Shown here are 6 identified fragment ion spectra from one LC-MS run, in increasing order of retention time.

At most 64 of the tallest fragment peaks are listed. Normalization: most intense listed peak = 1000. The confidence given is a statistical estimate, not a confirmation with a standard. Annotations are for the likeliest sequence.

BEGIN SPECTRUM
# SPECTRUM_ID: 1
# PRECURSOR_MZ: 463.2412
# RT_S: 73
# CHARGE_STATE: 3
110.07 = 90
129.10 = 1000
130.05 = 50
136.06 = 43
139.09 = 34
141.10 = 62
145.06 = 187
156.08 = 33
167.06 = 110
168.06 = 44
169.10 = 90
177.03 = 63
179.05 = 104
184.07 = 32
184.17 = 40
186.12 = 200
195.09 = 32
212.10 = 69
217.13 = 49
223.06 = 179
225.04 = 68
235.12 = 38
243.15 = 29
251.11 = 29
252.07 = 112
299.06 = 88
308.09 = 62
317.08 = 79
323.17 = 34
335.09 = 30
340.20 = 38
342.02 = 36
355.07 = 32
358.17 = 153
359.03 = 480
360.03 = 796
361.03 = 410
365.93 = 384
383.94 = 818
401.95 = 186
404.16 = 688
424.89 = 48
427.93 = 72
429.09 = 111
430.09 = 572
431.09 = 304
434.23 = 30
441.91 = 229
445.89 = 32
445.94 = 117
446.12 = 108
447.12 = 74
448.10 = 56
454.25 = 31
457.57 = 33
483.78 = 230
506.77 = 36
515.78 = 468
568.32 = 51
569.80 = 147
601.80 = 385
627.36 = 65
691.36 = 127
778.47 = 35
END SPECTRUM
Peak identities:
691.36,y6
515.78,y9(2+) +PNK
601.80,y11(2+) +GD
186.12,b2 +GK
243.15,b3 +G
358.17,b4 +D
568.32,b11(2+)
627.36,y6-CH4SO
483.78,y9-CH4SO(2+)
506.77,y9-H2O(2+)
569.80,y11-CH4SO(2+)
169.10,b2-NH3
441.91,p-CH4SO(3+)
Matches:
#1 GKGDPNKPRGKM(+15.99)S | highly likely
Mods: oxidation on M12 | Formula: C56H98N20O19S | Precursor mass error: -1.4 ppm

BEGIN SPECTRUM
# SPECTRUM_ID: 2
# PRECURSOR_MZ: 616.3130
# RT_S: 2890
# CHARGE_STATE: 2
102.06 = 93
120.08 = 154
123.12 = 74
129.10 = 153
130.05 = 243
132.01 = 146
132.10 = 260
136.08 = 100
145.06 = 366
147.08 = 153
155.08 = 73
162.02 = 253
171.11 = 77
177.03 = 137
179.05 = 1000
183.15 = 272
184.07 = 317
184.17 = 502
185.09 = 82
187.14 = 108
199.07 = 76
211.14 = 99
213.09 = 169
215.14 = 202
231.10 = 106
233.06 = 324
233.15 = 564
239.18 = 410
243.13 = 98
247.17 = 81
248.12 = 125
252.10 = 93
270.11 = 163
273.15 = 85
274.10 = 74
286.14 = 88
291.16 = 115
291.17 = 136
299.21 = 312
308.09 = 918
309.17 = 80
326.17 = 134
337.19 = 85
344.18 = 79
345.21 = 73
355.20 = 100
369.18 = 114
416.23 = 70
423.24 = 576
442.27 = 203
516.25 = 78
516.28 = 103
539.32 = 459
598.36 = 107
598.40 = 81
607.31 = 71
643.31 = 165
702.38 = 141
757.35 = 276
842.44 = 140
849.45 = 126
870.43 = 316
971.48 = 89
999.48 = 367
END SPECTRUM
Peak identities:
132.10,y1 +L
233.15,y2 +T
643.31,b5
757.35,b7 +GG
870.43,b8 +L
999.48,b9 +E
215.14,y2-H2O
344.18,y3-H2O
102.06,a1
842.44,a8
971.48,a9
607.31,p-H2O(2+)
Matches:
#1 EREIDGGLETL | almost certain
Mods: none | Formula: C51H86N14O21 | Precursor mass error: +1.8 ppm
Further peaks fit a co-eluting peptide: DGPIFYPPPTK (2+, m/z 616.32): b3 270.11, y3 345.21, y4 442.27, y5 539.32, y6 702.38, y7 849.45

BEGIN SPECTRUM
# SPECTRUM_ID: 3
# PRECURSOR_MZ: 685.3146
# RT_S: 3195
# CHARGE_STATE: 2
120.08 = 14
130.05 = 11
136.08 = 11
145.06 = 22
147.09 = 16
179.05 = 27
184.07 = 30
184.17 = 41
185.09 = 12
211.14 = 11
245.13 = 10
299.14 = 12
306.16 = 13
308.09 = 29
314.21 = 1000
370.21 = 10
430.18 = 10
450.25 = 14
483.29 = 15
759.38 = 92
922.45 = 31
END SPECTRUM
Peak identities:
306.16,y2 +RM
759.38,y7
922.45,y8 +Y
299.14,b4-H2O
430.18,b5-H2O
136.08,Imm-Y
Matches:
#1 GGTTMYPGIADRM | highly likely
Mods: none | Formula: C57H92N16O19S2 | Precursor mass error: -1.4 ppm

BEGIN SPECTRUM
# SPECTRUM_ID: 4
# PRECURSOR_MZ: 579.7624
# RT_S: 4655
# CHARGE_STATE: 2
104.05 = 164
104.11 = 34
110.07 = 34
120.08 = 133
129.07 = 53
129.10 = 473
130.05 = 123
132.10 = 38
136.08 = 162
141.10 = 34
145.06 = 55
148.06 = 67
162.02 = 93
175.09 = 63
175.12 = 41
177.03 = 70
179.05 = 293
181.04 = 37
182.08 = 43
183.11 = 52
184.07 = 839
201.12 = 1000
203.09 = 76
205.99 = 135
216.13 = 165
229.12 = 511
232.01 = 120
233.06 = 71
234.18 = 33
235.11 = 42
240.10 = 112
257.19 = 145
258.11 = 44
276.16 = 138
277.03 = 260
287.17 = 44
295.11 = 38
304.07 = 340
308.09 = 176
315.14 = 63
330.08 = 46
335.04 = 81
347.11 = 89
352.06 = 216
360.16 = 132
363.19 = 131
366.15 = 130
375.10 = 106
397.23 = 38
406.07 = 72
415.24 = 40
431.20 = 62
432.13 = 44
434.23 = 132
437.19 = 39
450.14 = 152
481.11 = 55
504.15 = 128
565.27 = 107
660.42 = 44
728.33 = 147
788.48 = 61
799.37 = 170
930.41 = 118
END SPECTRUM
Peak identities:
148.06,y1 +E
276.16,y2 +K
363.19,y3 +S
434.23,y4 +A
565.27,y5 +M
728.33,y6 +Y
799.37,y7 +A
930.41,y8 +M
229.12,b2 +DL
360.16,b3 +M
431.20,b4 +A
130.05,y1-H2O
201.12,a2
287.17,internal ASK
366.15,internal MAY
437.19,internal AYMA
104.05,Imm-M
136.08,Imm-Y
Matches:
#1 DLMAYMASKE | almost certain
Mods: none | Formula: C49H79N11O17S2 | Precursor mass error: +0.5 ppm

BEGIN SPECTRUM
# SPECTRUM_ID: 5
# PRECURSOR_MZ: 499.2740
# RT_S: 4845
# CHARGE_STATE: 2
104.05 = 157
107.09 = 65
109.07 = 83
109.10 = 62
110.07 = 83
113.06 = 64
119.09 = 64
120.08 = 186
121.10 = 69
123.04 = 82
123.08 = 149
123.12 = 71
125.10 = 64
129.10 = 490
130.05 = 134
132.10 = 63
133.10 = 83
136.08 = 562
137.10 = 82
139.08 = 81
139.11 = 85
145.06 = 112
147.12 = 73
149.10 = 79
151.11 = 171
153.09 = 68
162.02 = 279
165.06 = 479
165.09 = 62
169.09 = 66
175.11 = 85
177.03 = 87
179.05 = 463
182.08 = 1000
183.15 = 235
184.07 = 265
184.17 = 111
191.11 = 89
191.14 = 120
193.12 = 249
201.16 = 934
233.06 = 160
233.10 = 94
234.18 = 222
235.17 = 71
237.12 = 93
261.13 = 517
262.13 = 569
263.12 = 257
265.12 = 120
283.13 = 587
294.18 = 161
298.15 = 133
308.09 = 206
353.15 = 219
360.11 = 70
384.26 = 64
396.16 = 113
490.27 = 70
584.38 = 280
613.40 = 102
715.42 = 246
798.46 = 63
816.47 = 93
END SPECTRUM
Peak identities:
182.08,y1 +Y
283.13,y2 +T
384.26,b4
584.38,b6 +SL
715.42,b7 +M
816.47,b8 +T
265.12,y2-H2O
396.16,y3-H2O
798.46,b8-H2O
490.27,p-H2O(2+)
104.05,Imm-M
136.08,Imm-Y
Matches:
#1 KALASLMTY | almost certain
Mods: none | Formula: C45H76N10O13S | Precursor mass error: +2.0 ppm

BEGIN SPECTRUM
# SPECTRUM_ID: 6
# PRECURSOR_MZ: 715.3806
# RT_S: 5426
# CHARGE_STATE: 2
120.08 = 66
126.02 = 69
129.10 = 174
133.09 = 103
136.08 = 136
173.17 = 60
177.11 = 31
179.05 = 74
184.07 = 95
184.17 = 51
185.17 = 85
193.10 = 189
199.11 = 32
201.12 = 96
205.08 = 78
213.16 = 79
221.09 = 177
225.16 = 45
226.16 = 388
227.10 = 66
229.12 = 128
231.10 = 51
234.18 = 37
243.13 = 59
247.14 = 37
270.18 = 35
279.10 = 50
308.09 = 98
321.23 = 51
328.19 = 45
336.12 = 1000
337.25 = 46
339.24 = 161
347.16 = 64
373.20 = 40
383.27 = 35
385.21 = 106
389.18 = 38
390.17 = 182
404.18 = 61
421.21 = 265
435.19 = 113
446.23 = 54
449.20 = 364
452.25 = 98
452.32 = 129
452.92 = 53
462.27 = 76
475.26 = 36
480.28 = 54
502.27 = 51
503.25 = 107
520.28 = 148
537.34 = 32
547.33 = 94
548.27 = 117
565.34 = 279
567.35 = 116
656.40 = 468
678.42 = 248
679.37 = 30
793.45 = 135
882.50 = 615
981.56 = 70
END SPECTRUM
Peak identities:
205.08,y2 +DA
656.40,y6
882.50,y8 +PE
981.56,y9 +V
221.09,b2 +GY
336.12,b3 +D
449.20,b4 +L
548.27,b5 +V
193.10,a2
421.21,a4
520.28,a5
328.19,internal DLV
339.24,internal PKI
452.25,internal PEPK
452.32,internal PKII
565.34,internal PEPKI
567.35,internal PKIID
678.42,internal PEPKII
136.08,Imm-Y
Matches:
#1 GYDLVPEPKIIDA | almost certain
Mods: none | Formula: C66H104N14O21 | Precursor mass error: -2.4 ppm

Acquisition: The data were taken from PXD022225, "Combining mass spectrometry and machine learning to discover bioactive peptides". The sample was obtained from Mus musculus. Enzyme: none (no digestion step). Fragmentation mode: HCD.